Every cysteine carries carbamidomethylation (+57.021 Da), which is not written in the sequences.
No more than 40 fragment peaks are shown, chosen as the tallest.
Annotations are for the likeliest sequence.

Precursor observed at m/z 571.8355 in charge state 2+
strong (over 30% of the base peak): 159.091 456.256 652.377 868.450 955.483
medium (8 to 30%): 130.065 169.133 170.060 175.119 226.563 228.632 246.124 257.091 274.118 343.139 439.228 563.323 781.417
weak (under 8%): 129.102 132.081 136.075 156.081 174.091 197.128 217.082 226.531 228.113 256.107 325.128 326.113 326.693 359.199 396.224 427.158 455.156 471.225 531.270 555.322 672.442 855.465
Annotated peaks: 175.119 (y1); 471.225 (b4); 563.323 (precursor-NH3(2+)); 672.442 (y6); 855.465 (b8)
Proposed peptides: {"RAQDIVTAIR": "40%", "another sequence or form": "60%"}

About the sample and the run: Sample from Fervidobacterium changbaicum. Peptides were produced with trypsin as the protease. Spectra from Orbitrap Exploris 480.